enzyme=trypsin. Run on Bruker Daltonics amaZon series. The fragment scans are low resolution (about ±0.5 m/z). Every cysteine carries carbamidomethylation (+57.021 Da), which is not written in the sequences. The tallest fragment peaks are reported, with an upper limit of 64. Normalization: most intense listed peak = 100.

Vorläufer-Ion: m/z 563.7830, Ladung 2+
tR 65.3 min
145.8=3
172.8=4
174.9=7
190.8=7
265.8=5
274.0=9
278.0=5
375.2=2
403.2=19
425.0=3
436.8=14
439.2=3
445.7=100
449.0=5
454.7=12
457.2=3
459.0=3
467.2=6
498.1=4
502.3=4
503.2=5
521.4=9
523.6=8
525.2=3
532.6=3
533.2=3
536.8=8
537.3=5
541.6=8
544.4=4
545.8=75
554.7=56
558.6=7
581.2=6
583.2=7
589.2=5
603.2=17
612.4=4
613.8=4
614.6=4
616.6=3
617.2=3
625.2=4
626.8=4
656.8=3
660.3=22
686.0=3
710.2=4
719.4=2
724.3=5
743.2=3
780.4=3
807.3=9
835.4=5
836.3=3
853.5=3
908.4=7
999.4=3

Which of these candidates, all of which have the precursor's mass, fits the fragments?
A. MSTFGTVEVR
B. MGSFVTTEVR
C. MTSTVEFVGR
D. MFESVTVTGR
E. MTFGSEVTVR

The answer is A, MSTFGTVEVR. Tally of matched b and y ions: 14 for A, 6 for B, 3 for C, 5 for D and 7 for E.

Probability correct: 99%
Explained peaks:
  174.9 y1
  274.0 y2
  403.2 y3
  439.2 a4
  445.7 y8-H2O²⁺
  449.0 b4-H2O
  454.7 y8²⁺
  467.2 b4
  502.3 y4
  554.7 p-H2O²⁺
  603.2 y5
  625.2 b6
  660.3 y6
  724.3 b7
  807.3 y7
  853.5 b8
  908.4 y8